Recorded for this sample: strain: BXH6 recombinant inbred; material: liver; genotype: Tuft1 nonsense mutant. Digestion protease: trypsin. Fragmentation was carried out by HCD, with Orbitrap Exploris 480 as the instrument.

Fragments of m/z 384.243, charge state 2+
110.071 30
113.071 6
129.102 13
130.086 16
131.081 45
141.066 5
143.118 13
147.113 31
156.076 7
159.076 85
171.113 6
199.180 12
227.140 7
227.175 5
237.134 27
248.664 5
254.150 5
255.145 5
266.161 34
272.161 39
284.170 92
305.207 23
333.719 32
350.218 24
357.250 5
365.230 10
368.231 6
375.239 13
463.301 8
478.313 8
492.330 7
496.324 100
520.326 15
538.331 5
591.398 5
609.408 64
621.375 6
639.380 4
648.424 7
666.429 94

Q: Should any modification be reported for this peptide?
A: None to report.

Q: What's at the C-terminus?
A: Lysine, i.e. K.

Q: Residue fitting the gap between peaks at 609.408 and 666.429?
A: The observed gap, 57.021, agrees with the residue mass of glycine (G), 57.021.

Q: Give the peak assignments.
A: 147.113 is y1; 284.170 is y2; 496.324 is y4; 248.664 is y4++; 609.408 is y5; 305.207 is y5++; 666.429 is y6; 333.719 is y6++; 159.076 is b2; 272.161 is b3; 621.375 is b6; 129.102 is y1-H2O; 130.086 is y1-NH3; 266.161 is y2-H2O; 365.230 is y3-H2O; 478.313 is y4-H2O; 141.066 is b2-H2O; 254.150 is b3-H2O; 131.081 is a2; 375.239 is precursor-H2O++; 143.118 is int GL-CO; 171.113 is int GL; 199.180 is int LI-CO; 227.175 is int LI; 237.134 is int VH; 350.218 is int IVH; 463.301 is int LIVH; 110.071 is immonium H

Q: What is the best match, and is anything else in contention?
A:
  TGLIVHK: 98%

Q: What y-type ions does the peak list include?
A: y1, y2, y4, y5 and y6.

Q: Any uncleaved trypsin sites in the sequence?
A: None were missed.